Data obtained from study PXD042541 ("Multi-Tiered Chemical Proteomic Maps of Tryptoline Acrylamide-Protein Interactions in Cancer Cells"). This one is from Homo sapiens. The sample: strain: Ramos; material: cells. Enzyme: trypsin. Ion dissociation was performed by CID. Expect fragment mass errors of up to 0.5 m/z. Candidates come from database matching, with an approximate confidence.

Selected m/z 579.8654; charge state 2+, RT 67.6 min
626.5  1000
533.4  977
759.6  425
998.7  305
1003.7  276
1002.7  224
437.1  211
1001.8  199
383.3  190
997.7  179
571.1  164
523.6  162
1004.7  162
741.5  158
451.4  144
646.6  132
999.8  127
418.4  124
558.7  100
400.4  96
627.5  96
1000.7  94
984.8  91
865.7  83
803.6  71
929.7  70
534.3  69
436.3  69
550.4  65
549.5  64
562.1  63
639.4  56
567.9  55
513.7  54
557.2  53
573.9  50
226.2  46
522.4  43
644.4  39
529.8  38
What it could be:
1. [TMTpro]-LDLLPQR, 98%
Modifications: a TMTpro tag on the N-terminus; Formula: C46[13C]7H92N12[15N]2O14; Precursor mass error: +6.0 ppm; Explained intensity: 53%; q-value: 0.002; Residues the ladder does not order: P5-Q6
Assignments:
383.3	y3-NH3
400.4	y3
418.4	b1
533.4	b2
534.3	b2 isotope
571.1	p-H2O 2+
626.5	y5
627.5	y5 isotope
646.6	b3
741.5	y6
759.6	b4
984.8	b6